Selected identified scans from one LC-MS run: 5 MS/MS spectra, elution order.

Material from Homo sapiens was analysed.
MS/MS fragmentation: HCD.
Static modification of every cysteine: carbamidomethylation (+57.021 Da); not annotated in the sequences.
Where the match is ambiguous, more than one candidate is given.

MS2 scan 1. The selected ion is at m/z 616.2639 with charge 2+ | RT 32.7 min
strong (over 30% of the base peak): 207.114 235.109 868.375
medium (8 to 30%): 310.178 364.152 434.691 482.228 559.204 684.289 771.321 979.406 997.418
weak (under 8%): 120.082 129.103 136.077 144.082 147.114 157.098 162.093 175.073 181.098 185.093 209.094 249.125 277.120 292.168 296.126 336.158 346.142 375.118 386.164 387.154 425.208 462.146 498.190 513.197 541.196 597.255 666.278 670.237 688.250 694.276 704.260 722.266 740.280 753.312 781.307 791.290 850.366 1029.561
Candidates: {"SFEPSSDGDYK": 0.99}
Theoretical neutral mass: 1230.5041 Da
Precursor mass error: +7.5 ppm
Explained intensity: 92%
Marked peaks: immonium F 120.082, y1-H2O 129.103, immonium Y 136.077, y1 147.114, int(PS-CO) 157.098, int(SS) 175.073, int(PS) 185.093, a2 207.114, b2 235.109, int(FE-CO) 249.125, int(FE) 277.120, y2-H2O 292.168, y2 310.178, a3 336.158, b3-H2O 346.142, b3 364.152, int(SDGD) 375.118, y7 2+ 386.164, int(PSSD) 387.154, y3 425.208, y8 2+ 434.691, y4 482.228, int(PSSDGD) 559.204, y5 597.255, y6-H2O 666.278, y6 684.289, y7-H2O 753.312, y7 771.321, y8-H2O 850.366, y8 868.375, y9-H2O 979.406, y9 997.418

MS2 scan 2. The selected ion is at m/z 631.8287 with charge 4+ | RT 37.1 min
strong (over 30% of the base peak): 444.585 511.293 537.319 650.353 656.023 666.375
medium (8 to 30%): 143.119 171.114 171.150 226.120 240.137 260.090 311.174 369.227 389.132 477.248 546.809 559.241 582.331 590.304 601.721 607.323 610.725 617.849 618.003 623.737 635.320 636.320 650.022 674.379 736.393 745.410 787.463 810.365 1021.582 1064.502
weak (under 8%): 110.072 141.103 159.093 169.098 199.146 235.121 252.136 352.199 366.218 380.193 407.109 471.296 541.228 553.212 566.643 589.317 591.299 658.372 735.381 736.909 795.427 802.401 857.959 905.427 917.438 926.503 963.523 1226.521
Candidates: {"VASGDEPPGPQGTPAAAPHLHPAPPR": 0.99}
Theoretical neutral mass: 2523.2619 Da
Precursor mass error: +9.4 ppm
Explained intensity: 65%
Marked peaks: immonium H 110.072, int(PA-CO) 141.103, a2 143.119, int(PA) 169.098, b2 171.114, int(PQ) 226.120, int(PH) 235.121, b3-H2O 240.137, int(PPG) 252.136, int(SGD) 260.090, int(PAAA) 311.174, y3-NH3 352.199, y3 369.227, int(PGPQ) 380.193, int(SGDE) 389.132, y13 3+ 444.585, int(PPGPQ) 477.248, y9 2+ 511.293, y5 537.319, b6-H2O 541.228, y10 2+ 546.809, b6 559.241, y11 2+ 582.331, y12 2+ 617.849, y20 3+ 656.023, y13 2+ 666.375, y6 674.379, y15 2+ 745.410, y7 787.463, b9 810.365, y17 2+ 857.959, y9 1021.582

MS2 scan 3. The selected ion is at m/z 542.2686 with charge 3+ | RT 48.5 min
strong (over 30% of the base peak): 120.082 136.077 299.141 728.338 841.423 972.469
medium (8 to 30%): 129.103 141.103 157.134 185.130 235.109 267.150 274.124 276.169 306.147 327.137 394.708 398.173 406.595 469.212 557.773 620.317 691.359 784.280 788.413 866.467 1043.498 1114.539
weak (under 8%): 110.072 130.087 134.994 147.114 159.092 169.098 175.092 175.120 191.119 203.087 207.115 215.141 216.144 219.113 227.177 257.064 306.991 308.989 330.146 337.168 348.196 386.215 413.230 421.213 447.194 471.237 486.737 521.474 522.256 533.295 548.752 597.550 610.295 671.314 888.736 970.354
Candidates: {"LAYYAAMLGEEHTR": 0.99}
Theoretical neutral mass: 1623.7715 Da
Precursor mass error: +7.6 ppm
Explained intensity: 64%
Marked peaks: immonium H 110.072, immonium Y 136.077, a2 157.134, int(AM-CO) 175.092, y1 175.120, b2 185.130, int(AM) 203.087, y3 2+ 207.115, int(AY) 235.109, int(AAM) 274.124, y2 276.169, int(YY-CO) 299.141, int(YAA) 306.147, int(YY) 327.137, b3 348.196, int(AYY) 398.173, y3 413.230, y7 2+ 421.213, int(AYYA) 469.212, y8 2+ 486.737, y9 2+ 522.256, y10 2+ 557.773, y5 671.314, y6 728.338, y7 841.423, y8 972.469, y9 1043.498, y10 1114.539

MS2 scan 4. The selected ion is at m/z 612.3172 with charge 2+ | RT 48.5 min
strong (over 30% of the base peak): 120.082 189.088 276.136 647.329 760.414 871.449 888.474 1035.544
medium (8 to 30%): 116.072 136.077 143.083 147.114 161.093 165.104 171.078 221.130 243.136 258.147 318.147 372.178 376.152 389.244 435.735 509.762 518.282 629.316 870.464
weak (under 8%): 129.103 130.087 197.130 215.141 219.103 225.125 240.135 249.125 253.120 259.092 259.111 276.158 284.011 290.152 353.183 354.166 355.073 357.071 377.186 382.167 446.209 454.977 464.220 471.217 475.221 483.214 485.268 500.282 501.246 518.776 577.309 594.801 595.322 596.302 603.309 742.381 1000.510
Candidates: {"STFQLEELEK": 0.99}
Theoretical neutral mass: 1222.6081 Da
Precursor mass error: +9.6 ppm
Explained intensity: 79%
Marked peaks: immonium F 120.082, y1-H2O 129.103, y1-NH3 130.087, y1 147.114, a2 161.093, b2-H2O 171.078, b2 189.088, int(LE-CO) 215.141, int(TF-CO) 221.130, int(LE-H2O) 225.125, int(LE) 243.136, int(TF) 249.125, y2-H2O 258.147, int(EE) 259.092, int(FQ) 276.136, y2 276.158, b3-H2O 318.147, int(LEE-H2O) 354.166, int(LEE) 372.178, int(TFQ) 377.186, y3 389.244, y7-H2O 2+ 435.735, b4-H2O 446.209, b4 464.220, y8-NH3 2+ 509.762, y4 518.282, parent-H2O 2+ 603.309, y5-H2O 629.316, y5 647.329, y6 760.414, y7-H2O 870.464, y7-NH3 871.449, y7 888.474, y8 1035.544

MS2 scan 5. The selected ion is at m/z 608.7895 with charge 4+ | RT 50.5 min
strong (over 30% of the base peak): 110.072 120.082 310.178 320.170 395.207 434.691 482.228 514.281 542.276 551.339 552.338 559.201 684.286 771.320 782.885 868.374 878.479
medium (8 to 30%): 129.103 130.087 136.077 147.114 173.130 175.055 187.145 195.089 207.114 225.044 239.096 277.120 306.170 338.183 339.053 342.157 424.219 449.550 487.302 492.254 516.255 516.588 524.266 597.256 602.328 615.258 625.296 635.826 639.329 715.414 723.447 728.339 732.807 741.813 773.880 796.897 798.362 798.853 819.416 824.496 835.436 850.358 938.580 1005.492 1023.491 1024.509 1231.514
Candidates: {"SIHGFPPTLGGHSFEPSSDGDYK": 0.99}
Theoretical neutral mass: 2431.1081 Da
Precursor mass error: +8.6 ppm
Explained intensity: 66%
Marked peaks: immonium H 110.072, immonium F 120.082, y1-H2O 129.103, y1-NH3 130.087, immonium Y 136.077, y1 147.114, a2 173.130, int(HG) 195.089, int(FE) 277.120, y2 310.178, b6 2+ 320.170, b3 338.183, int(HGF) 342.157, b4 395.207, y8 2+ 434.691, y4 482.228, a5 514.281, b5-H2O 524.266, b5 542.276, int(PSSDGD) 559.201, y5 597.256, b13-H2O 2+ 635.826, b6 639.329, y6 684.286, y14-H2O 2+ 732.807, y14 2+ 741.813, y7 771.320, b15-H2O 2+ 773.880, b15 2+ 782.885, y15 2+ 798.362, b8-H2O 819.416, y8-H2O 850.358, y8 868.374, y11 1231.514